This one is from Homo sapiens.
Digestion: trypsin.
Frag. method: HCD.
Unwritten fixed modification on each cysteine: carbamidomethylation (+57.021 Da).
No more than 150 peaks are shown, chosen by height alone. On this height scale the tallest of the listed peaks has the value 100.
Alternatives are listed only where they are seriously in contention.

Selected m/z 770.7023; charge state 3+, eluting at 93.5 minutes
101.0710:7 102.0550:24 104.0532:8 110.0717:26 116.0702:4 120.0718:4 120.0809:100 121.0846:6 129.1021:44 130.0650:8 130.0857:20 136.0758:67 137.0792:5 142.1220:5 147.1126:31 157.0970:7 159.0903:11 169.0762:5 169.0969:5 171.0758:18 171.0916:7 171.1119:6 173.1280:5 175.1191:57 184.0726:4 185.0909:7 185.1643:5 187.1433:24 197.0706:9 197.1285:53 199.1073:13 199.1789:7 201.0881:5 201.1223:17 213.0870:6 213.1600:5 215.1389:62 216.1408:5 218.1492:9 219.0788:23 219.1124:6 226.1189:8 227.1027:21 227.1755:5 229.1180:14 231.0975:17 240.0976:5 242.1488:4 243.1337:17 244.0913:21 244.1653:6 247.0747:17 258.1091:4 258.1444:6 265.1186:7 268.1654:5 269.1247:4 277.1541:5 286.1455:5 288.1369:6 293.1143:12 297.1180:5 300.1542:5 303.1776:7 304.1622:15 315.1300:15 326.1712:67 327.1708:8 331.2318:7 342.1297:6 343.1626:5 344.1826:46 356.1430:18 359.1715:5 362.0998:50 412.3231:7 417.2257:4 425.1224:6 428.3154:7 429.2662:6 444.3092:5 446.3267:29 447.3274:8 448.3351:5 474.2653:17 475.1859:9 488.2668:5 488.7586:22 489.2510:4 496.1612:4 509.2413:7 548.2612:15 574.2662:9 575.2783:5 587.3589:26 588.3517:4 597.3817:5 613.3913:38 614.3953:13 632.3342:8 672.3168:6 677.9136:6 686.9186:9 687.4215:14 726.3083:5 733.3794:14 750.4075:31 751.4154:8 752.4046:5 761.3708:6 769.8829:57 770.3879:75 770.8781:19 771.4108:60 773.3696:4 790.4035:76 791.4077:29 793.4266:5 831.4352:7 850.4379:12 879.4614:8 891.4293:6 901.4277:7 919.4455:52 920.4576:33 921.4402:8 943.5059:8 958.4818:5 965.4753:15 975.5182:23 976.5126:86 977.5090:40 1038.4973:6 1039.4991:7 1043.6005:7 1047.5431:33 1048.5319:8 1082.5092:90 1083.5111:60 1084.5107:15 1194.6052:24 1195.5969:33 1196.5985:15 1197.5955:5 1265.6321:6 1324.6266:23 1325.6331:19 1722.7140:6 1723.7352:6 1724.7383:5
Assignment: DMDLVEVNEAFAPQ(deam)YLAVER
Match probability: 0.99
Mods: deamidation on Q14
Molecular formula: C102H156N24O35S
Calculated mass: 2309.0886 Da
Mass error: -1.5 ppm
Explained intensity: 29%
Protein's organism: Homo sapiens
Observed mass: 2309.085 Da
Residues the ladder does not order: D1-M2, V5-E9, A17-V18
Marked peaks: 102.0550 -> imm E, 104.0532 -> imm M, 120.0809 -> imm F, 121.0846 -> imm F isotope, 136.0758 -> imm Y, 137.0792 -> imm Y isotope, 175.1191 -> y1, 219.0788 -> a2, 247.0747 -> b2, 286.1455 -> y2-H2O, 297.1180 -> NEA-H2O internal, 300.1542 -> AVE internal, 304.1622 -> y2, 315.1300 -> NEA internal, 343.1626 -> EVN internal, 362.0998 -> b3, 474.2653 -> y4, 475.1859 -> b4, 488.7586 -> y8++, 587.3589 -> y5, 733.3794 -> y6-NH3, 750.4075 -> y6, 751.4154 -> y6 isotope, 879.4614 -> y7, 958.4818 -> y8-H2O, 976.5126 -> y8, 977.5090 -> y8 isotope, 1047.5431 -> y9, 1194.6052 -> y10, 1265.6321 -> y11